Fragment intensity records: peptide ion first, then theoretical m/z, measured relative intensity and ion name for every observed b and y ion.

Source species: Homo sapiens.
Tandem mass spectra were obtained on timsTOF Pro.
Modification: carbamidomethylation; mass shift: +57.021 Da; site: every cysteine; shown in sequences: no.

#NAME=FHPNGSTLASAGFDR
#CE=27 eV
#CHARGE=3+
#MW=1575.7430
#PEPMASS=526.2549
m/z	Intensity	label
285.1346	38	b2
427.7114	28	b8 2+
437.2143	18	y3
494.2358	78	y4
496.2303	36	b4
553.2518	21	b5
565.2729	31	y5
640.2838	17	b6
646.8151	21	y13 2+
652.3049	100	y6
723.3420	36	y7
741.3315	39	b7
836.4261	13	y8
854.4155	18	b8
925.4526	43	b9
937.4738	4	y9
1012.4847	7	b10
1081.5272	13	y11

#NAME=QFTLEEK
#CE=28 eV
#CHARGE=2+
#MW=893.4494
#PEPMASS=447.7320
m/z	Intensity	label
276.1554	37	y2
377.1819	53	b3
405.1980	60	y3
518.2820	48	y4
619.3086	52	b5
619.3297	100	y5
766.3981	65	y6

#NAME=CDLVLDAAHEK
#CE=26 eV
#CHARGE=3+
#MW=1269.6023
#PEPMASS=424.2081
m/z	Intensity	label
276.0649	57	b2
335.6614	40	y6 2+
389.1489	100	b3
392.2034	60	y7 2+
413.2143	38	y3
441.7376	34	y8 2+
484.2514	38	y4
488.2173	21	b4
555.2885	58	y5
601.3014	32	b5
670.3155	19	y6
716.3284	41	b6
783.3995	40	y7
882.4680	9	y8

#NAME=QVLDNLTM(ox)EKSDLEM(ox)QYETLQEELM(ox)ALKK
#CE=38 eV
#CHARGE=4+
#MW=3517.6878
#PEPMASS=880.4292
m/z	Intensity	label
388.2918	100	y3
456.2453	57	b4
459.3289	47	y4
570.2882	32	b5
606.3643	55	y5
638.3161	67	b11 2+
660.3656	54	y11 2+
719.4484	71	y6
752.3716	85	b13 2+
806.4186	47	y13 2+
848.4910	20	y7
870.4479	43	y14 2+
890.4106	42	b15 2+
943.9656	54	y15 2+
977.5336	32	y8
1008.4868	28	y16 2+
1035.9716	38	b17 2+
1060.4979	20	b9
1100.4928	46	b18 2+
1105.5922	33	y9

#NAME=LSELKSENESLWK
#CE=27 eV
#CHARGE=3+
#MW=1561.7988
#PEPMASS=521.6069
m/z	Intensity	label
330.1660	50	b3
333.1921	60	y2
388.7005	87	y6 2+
394.2134	53	b7 2+
443.2500	100	b4
533.3082	38	y4
559.2722	67	b10 2+
560.7853	51	y9 2+
617.3273	65	y10 2+
662.3508	42	y5
681.8486	65	y11 2+
725.3646	90	y12 2+
776.3937	39	y6
787.4196	27	b7
901.4625	25	b8
905.4363	48	y7
992.4683	58	y8
1117.5371	30	b10
1120.5634	51	y9

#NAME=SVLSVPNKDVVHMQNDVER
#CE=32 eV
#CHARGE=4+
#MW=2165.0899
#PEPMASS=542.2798
m/z	Intensity	label
300.1918	62	b3
387.2238	65	b4
403.2299	48	y3
413.2451	5	b8 2+
514.7325	100	y8 2+
632.2998	42	y5
671.3145	56	y11 2+
735.3619	41	y12 2+
760.3584	32	y6
792.3834	47	y13 2+
840.9097	45	y14 2+
891.3989	77	y7
1028.4578	39	y8
1127.5262	47	y9

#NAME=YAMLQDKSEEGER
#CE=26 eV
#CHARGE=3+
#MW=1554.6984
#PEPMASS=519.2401
m/z	Intensity	label
235.1077	22	b2
353.6537	60	y6 2+
361.1830	29	y3
366.1482	13	b3
417.7012	33	y7 2+
475.2147	82	y8 2+
479.2323	25	b4
490.2256	33	y4
539.2440	64	y9 2+
595.7860	41	y10 2+
607.2908	29	b5
619.2682	11	y5
661.3063	78	y11 2+
696.8248	100	y12 2+
706.3002	98	y6
722.3178	38	b6
834.3952	43	y7
937.4448	29	b8
949.4221	43	y8
1077.4807	11	y9

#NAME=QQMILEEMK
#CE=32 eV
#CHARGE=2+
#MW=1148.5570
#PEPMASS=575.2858
m/z	Intensity	label
257.1244	32	b2
278.1533	34	y2
388.1649	30	b3
407.1959	26	y3
501.2490	10	b4
536.2385	66	y4
614.3331	20	b5
649.3225	100	y5
743.3756	13	b6
762.4066	37	y6
872.4182	13	b7
893.4471	47	y7
1021.5057	2	y8

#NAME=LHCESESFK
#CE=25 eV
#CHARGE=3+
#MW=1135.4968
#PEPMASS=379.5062
m/z	Intensity	label
251.1503	48	b2
294.1812	47	y2
381.2133	28	y3
411.1809	100	b3
510.2558	43	y4
540.2235	66	b4
597.2878	37	y5
627.2555	44	b5

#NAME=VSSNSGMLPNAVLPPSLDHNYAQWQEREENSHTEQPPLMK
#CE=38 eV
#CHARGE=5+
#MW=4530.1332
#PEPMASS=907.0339
m/z	Intensity	label
278.1533	29	y2
388.1827	55	b4
391.2374	18	y3
475.2147	27	b5
488.2901	39	y4
532.2361	34	b6
584.2950	24	y10 2+
585.3429	100	y5
641.3165	24	y11 2+
663.2767	29	b7
713.4015	30	y6
776.3607	52	b8
842.4440	23	y7
873.4135	21	b9
912.9309	32	y15 2+
943.4918	36	y8
976.9601	29	y16 2+
987.4564	16	b10
1058.4935	37	b11
1157.5619	22	b12
1167.5826	27	y10
1251.0793	31	y20 2+
1376.6302	31	y22 2+
1418.6716	14	b26 2+

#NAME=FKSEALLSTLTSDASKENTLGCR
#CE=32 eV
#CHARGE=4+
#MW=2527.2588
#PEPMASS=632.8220
m/z	Intensity	label
335.1496	40	y2
363.2027	27	b3
392.1711	100	y3
489.2453	51	y8 2+
505.2551	74	y4
532.7613	71	y9 2+
563.2824	33	b5
568.2798	78	y10 2+
606.3028	58	y5
625.7933	48	y11 2+
669.3093	50	y12 2+
676.3665	62	b6
719.8332	52	y13 2+
720.3458	95	y6
776.3752	58	y14 2+
776.3987	27	b15 2+
789.4505	19	b7
826.8990	51	y15 2+
849.3883	29	y7
870.4150	60	y16 2+
977.4833	25	y8
977.5302	37	b9
1064.5153	42	y9
1278.6940	32	b12

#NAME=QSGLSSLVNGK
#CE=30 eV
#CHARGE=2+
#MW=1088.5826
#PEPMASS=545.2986
m/z	Intensity	label
204.1343	19	y2
273.1194	45	b3
318.1772	35	y3
386.2034	56	b4
417.2456	67	y4
530.3297	23	y5
617.3617	100	y6
673.3515	50	b7
704.3937	84	y7
817.4778	27	y8
874.4993	51	y9
961.5313	22	y10